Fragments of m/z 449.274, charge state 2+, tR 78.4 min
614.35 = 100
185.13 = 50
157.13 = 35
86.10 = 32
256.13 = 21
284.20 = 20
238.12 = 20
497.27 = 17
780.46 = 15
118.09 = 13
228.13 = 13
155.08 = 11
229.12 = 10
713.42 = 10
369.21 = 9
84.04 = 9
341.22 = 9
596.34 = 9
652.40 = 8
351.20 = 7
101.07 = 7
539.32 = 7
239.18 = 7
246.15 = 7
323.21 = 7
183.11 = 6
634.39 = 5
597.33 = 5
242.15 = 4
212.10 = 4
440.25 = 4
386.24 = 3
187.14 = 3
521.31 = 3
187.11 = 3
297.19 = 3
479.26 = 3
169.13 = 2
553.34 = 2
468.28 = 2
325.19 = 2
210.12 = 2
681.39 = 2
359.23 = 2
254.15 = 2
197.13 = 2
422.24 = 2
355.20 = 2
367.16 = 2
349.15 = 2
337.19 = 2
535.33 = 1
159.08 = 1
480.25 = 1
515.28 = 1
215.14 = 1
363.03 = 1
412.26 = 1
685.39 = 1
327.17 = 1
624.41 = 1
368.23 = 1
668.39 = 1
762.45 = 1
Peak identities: 118.09 -> y1 +V, 246.15 -> y2 +Q, 359.23 -> y3 +I, 614.35 -> y6 +PGT, 713.42 -> y7 +V, 185.13 -> b2 +AL, 284.20 -> b3 +V, 539.32 -> b6 +PGT, 652.40 -> b7 +I, 780.46 -> b8 +Q, 228.13 -> y2-18, 229.12 -> y2-17, 341.22 -> y3-18, 596.34 -> y6-18, 521.31 -> b6-18, 634.39 -> b7-18, 762.45 -> b8-18, 157.13 -> a2, 624.41 -> a7, 155.08 -> internal PG, 159.08 -> internal GT, 169.13 -> internal VP-28, 187.14 -> internal TI-28, 197.13 -> internal VP, 215.14 -> internal TI, 238.12 -> internal PGT-18, 242.15 -> internal IQ, 254.15 -> internal VPG, 256.13 -> internal PGT, 355.20 -> internal VPGT, 369.21 -> internal PGTI, 497.27 -> internal PGTIQ, 84.04 -> immonium Q-17, 86.10 -> immonium L/I, 101.07 -> immonium Q
Top hit: ALVPGTIQV, 99%
Molecular formula: C41H72N10O12; Calculated monoisotopic mass: 896.5331 Da; Share of listed intensity explained: 86%; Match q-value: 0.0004; Observed mass: 896.533 Da

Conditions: The material is from Homo sapiens. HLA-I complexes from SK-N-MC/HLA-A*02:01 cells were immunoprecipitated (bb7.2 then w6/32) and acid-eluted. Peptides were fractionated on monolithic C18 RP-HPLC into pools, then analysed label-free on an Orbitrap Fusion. Sample details: run type: fraction series; strain: SK-N-MC expressing HLA-A*02:01; material: cells; health: Ewing sarcoma; treatment: untreated; extract: HLA class I peptides (bb7.2 immunoprecipitation); fraction: 2. Protease: none. Instrument: Orbitrap Fusion.